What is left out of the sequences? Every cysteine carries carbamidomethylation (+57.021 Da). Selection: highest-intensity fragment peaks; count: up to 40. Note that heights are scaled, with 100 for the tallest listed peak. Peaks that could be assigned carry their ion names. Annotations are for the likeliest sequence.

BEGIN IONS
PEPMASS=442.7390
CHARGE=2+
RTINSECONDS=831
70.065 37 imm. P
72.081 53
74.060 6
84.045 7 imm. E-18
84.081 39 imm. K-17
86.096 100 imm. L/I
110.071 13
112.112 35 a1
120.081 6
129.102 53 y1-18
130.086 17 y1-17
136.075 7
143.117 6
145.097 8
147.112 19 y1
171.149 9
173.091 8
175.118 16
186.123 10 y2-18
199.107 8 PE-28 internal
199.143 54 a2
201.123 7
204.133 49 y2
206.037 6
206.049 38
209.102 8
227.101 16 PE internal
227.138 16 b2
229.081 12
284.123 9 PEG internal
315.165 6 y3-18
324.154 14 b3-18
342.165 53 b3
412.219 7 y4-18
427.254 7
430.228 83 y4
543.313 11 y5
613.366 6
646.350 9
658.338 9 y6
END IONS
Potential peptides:
1. [+26.0157]-LSDIPEGK (prob. 90%)
Modified residues: an acetaldehyde adduct on the N-terminus
Explained intensity: 74%
Protein match: Cytochrome b-c1 complex subunit Rieske, mitochondrial (Uqcrfs1, Q9CR68)
Residues whose order the peaks leave open: L1-S2, P5-E6

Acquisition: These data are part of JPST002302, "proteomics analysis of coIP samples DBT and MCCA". Sample species: Mus musculus. Co-immunoprecipitation proteomics from mouse hearts to examine interaction partners of BCKDH complex component DBT and of MCCA in wild type versus mitolnc-deficient mice. Specific antibody pull-downs are compared with IgG control pull-downs, with three biological replicates per group, each analysed as several runs. Experimental condition: treatment: anti-DBT antibody pull-down. The digestion used trypsin. The mass spectrometer used was Q Exactive, with HCD as the fragmentation method.